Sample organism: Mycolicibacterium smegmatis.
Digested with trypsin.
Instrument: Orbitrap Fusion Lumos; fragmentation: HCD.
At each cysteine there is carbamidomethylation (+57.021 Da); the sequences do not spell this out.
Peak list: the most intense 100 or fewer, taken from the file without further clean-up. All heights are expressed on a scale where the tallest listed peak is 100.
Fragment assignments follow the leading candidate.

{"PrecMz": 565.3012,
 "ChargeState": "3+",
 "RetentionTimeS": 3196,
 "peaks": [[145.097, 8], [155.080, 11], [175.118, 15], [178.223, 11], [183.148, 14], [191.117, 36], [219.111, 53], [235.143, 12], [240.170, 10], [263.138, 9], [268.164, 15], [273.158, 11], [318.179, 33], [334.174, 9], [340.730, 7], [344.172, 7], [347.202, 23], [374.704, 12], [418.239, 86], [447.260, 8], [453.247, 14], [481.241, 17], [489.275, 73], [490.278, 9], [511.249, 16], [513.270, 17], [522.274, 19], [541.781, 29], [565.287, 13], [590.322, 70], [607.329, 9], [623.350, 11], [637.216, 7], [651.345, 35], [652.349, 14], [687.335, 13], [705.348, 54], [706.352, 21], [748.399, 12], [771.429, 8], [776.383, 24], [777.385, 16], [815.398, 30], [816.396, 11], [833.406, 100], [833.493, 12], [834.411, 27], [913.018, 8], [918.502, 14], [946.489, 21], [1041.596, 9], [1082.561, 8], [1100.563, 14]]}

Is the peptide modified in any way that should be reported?
No, nothing to report.

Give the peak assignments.
y1 (175.118); y3 (347.202); y4 (418.239); y5 (489.275); y6 (590.322); y7 (705.348); y8 (776.383); y9 (833.406); y10 (946.489); y11^2 (522.274); y12 (1100.563); y13^2 (607.329); b2 (219.111); b3 (318.179); b4 (481.241); b6 (651.345); b7 (748.399); b9 (918.502); y7-H2O (687.335); y7-H2O^2 (344.172); y9-H2O (815.398); y11-H2O^2 (513.270); y12-H2O (1082.561); y12-H2O^2 (541.781); a2 (191.117); a4 (453.247); a6 (623.350); int. GP (155.080); int. VY-CO (235.143); int. VY (263.138); int. IGP (268.164); int. AVY (334.174); int. AVYI (447.260); y5 isotope (490.278); b6 isotope (652.349); y7 isotope (706.352); y8 isotope (777.385); y9-H2O isotope (816.396); y9 isotope (834.411)

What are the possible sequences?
{"FAVYIGPLGADTAATAR": "99%"}

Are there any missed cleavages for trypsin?
No missed cleavages.

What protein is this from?
Uncharacterized protein MSMEG_4692/MSMEI_4575 (MSMEG_4692, A0R1B5), residues 66 to 82.

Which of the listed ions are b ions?
b2, b3, b4, b6, b7 and b9.

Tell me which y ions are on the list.
y1, y3, y4, y5, y6, y7, y8, y9, y10, y11, y12 and y13.